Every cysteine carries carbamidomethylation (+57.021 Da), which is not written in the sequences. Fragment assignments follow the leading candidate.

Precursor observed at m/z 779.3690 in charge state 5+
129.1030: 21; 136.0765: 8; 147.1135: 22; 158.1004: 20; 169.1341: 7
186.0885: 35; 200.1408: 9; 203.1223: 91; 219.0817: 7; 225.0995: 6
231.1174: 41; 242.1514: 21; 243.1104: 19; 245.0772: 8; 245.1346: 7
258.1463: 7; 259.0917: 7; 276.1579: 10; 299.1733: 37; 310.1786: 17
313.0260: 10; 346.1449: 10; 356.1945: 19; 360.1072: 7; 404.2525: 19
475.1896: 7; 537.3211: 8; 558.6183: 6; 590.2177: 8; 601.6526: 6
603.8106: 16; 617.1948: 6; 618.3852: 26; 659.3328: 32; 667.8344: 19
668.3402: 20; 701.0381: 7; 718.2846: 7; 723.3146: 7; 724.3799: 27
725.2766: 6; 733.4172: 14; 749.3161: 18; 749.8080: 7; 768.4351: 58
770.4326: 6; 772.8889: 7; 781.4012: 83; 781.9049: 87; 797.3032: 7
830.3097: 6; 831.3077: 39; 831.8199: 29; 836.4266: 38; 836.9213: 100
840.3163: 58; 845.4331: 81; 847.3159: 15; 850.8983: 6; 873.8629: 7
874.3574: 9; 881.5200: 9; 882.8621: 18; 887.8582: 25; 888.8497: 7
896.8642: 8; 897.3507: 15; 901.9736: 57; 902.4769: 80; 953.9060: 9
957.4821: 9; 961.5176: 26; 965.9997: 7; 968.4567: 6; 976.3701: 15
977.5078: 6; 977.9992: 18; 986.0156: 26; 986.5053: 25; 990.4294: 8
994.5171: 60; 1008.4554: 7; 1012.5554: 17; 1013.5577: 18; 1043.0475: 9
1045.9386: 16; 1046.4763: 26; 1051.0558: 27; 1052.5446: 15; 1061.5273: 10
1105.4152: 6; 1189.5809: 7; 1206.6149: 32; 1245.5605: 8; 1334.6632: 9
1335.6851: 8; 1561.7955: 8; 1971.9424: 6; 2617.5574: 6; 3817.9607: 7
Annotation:
129.1030	y1-H2O
147.1135	y1
186.0885	int GQ
203.1223	a2
231.1174	b2
242.1514	int QI
243.1104	int QN
245.0772	int DE
258.1463	y2-H2O
259.0917	int EE
276.1579	y2
299.1733	int LGQ
346.1449	b3
356.1945	int IQN
360.1072	int DED
404.2525	y3
475.1896	b4
590.2177	b5
601.6526	y15^3+
603.8106	y10^2+
618.3852	y5
659.3328	y11-NH3^2+
667.8344	y11^2+
668.3402	y11^2+ 13C
701.0381	y18^3+
718.2846	b6
724.3799	y12^2+
733.4172	y6
772.8889	y13-NH3^2+
781.4012	y13^2+
781.9049	y13^2+ 13C
831.3077	b14-H2O^2+
831.8199	b14-NH3^2+
836.4266	y14-H2O^2+
836.9213	y14-NH3^2+
840.3163	b14^2+
845.4331	y14^2+
847.3159	b7
887.8582	b15-H2O^2+
896.8642	b15^2+
901.9736	y15^2+
902.4769	y15^2+ 13C
957.4821	y16-NH3^2+
961.5176	y8
965.9997	y16^2+
976.3701	b8
986.0156	y17-NH3^2+
994.5171	y17^2+
1045.9386	b18^2+
1051.0558	y18^2+
1105.4152	b9
1189.5809	y10-NH3
1206.6149	y10
1334.6632	y11
1561.7955	y13
Candidate peptides:
1) MVDEDQEEEEDKDSILGQIQNLQNMDLDTIKEK, 99%
Backbone bonds with an ion: 24 of 32

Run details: organism=Homo sapiens. For digestion, trypsin was used. Method used for fragmentation: HCD.